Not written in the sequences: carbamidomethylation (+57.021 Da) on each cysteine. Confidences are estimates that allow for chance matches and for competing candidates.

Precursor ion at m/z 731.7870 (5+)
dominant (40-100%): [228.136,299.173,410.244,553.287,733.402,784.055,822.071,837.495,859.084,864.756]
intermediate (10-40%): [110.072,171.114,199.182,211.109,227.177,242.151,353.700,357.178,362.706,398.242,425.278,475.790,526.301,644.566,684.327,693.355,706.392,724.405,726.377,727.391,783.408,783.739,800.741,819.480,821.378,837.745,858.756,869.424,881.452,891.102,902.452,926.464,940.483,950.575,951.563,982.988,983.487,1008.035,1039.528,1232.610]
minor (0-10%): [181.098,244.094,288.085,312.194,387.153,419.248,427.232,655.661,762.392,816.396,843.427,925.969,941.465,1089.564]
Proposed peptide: VQAVQPTLILQDGDVINLGDRQLTVM(+15.99)HMPGHSR
Match probability: 98%
Other candidates: n/a
Modifications: oxidation on M26; Calculated monoisotopic mass: 3653.8770 Da; Matched intensity: 58%; Organism: Homo sapiens; Precursor neutral mass: 3653.899 Da; Order not fixed by the main ion series: V1-Q2, P6-T7, D12-D14, G19-H27, P29-R33
Ion assignments:
553.287	y5
684.327	y6
869.424	y15++
925.969	y16++
982.988	y17++
655.661	y17+++
1039.528	y18++
693.355	y18+++
726.377	y19+++
1232.610	y22++
822.071	y22+++
864.756	y23+++
902.452	y24+++
228.136	b2
299.173	b3
398.242	b4
526.301	b5
724.405	b7
837.495	b8
950.575	b9
211.109	b2-NH3
706.392	b7-H2O
819.480	b8-H2O
171.114	int. AV
199.182	int. LI-CO
227.177	int. LI
242.151	int. LQ
244.094	int. QD
288.085	int. DGD
312.194	int. PTL
357.178	int. LQD
387.153	int. DGDV
425.278	int. PTLI
427.232	int. QAVQ
110.072	imm. H
926.464	y16++ M+1
983.487	y17++ M+1

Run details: Species of origin: Homo sapiens. The protease here was trypsin. Fragmentation method: HCD.